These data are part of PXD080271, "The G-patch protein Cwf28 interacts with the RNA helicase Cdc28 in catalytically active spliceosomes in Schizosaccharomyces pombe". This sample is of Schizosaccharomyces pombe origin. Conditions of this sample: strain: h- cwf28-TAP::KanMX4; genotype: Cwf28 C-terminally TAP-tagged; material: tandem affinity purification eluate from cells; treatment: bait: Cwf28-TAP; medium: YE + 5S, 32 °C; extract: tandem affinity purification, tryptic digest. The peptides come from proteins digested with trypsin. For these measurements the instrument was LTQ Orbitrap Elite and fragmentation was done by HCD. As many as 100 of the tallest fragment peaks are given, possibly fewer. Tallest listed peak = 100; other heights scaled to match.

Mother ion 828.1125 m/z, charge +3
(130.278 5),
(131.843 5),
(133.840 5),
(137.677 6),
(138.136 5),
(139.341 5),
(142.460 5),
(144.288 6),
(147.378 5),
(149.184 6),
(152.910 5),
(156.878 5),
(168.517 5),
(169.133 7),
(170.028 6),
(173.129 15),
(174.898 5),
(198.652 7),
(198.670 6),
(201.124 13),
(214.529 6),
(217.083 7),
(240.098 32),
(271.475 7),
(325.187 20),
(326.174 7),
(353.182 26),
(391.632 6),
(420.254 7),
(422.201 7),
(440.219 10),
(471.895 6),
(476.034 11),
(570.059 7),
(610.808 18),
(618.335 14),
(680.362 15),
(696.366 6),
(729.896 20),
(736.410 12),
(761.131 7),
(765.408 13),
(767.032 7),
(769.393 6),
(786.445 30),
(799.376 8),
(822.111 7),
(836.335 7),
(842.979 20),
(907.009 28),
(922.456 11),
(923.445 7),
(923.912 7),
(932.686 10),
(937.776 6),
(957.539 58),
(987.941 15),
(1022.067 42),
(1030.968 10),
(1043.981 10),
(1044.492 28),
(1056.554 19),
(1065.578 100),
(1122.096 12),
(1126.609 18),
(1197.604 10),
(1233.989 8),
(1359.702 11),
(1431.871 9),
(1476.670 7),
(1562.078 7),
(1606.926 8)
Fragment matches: 173.129 int. IS-CO; 201.124 int. IS; 217.083 int. SE; 240.098 b2; 325.187 a3; 353.182 b3; 422.201 b4-H2O; 440.219 b4; 680.362 y11^2+; 729.896 y12^2+; 786.445 y13^2+; 822.111 precursor-H2O^3+; 842.979 y14^2+; 907.009 y15^2+; 957.539 y16^2+; 1022.067 y17^2+; 1056.554 y18-H2O^2+; 1065.578 y18^2+; 1122.096 y19^2+; 1359.702 y11
ID: (pyro)-QQISETQIIVTTPEKWDIITR 0.90
Mods: cyclisation to pyroglutamate on the N-terminus
Calculated mass: 2481.3115 Da
Organism: Schizosaccharomyces pombe
Measured neutral mass: 2481.316 Da
Residues the ladder does not order: Q1-Q2, T11-R21